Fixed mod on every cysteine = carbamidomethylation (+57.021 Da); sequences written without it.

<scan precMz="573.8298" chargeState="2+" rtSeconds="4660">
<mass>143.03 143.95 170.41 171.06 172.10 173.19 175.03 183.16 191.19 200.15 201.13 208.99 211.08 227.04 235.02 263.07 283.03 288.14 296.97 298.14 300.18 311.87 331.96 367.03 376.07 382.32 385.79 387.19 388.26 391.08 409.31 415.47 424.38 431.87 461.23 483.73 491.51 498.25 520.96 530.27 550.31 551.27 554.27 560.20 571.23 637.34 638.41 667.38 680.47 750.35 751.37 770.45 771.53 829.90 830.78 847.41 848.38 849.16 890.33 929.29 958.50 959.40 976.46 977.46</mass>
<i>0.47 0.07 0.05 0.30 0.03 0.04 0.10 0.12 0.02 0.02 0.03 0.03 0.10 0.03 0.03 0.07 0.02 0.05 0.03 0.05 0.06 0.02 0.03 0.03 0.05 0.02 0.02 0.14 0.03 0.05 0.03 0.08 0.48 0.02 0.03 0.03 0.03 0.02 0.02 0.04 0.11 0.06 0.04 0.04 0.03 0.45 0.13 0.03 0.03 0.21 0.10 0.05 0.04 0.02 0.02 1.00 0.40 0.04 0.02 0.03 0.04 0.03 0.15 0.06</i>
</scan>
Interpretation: GLEPLSYVIR - firm, 99%
Mods: none
Molecular formula: C53H87N13O15
Error: +0.5 ppm
Cleavages seen: 8 of 9
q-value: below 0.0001
Organism: Filifactor alocis
Observed mass: 1145.645 Da
Order not fixed by the main ion series: G1-L2
Labelled peaks: 143.03 a2; 171.06 b2; 175.03 y1; 288.14 y2; 300.18 b3; 387.19 y3; 388.26 y3 isotope; 415.47 y7-H2O 2+; 424.38 y7 2+; 550.31 y4; 637.34 y5; 638.41 y5 isotope; 750.35 y6; 751.37 y6 isotope; 847.41 y7; 848.38 y7 isotope; 958.50 y8-H2O; 976.46 y8; 977.46 y8 isotope

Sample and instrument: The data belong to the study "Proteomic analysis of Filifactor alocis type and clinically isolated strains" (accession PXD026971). Biological source: Filifactor alocis. The sample: material: cells; medium: fastidious anaerobe agar; time: 3 days; extract: tryptic digest (PreOmics iST). The digest was prepared with trypsin. Instrument: Orbitrap Fusion; fragmentation: HCD. Expect fragment mass errors of up to 0.5 m/z.